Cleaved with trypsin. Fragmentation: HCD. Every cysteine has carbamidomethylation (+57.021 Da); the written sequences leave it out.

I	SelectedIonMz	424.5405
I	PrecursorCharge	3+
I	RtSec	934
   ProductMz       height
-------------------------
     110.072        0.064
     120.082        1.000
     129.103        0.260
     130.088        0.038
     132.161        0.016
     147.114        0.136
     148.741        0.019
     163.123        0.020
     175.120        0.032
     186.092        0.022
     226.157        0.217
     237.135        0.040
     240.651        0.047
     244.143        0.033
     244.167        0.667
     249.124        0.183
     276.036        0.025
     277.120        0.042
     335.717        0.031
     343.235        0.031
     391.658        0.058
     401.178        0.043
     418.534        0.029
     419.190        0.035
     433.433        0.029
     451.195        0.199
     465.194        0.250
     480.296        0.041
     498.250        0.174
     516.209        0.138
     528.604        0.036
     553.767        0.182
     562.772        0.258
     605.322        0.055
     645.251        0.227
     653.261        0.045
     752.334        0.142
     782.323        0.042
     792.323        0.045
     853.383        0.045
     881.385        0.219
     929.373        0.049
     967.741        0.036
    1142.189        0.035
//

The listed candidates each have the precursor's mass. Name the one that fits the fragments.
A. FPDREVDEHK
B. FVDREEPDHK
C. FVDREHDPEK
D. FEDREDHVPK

D.

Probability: 0.99
Fragment assignments: 110.072 is imm. H, 120.082 is imm. F, 129.103 is y(1)-H2O+, 130.088 is y(1)-NH3+, 147.114 is y(1)+, 226.157 is y(2)-H2O+, 237.135 is internal HV, 240.651 is y(4)++, 244.167 is y(2)+, 249.124 is a(2)+, 277.120 is b(2)+, 343.235 is y(3)+, 401.178 is internal EDR, 418.534 is p-H2O+++, 465.194 is b(7)++, 480.296 is y(4)+, 498.250 is y(8)++, 516.209 is internal DRED, 553.767 is y(9)-H2O++, 562.772 is y(9)++, 792.323 is b(6)+, 929.373 is b(7)+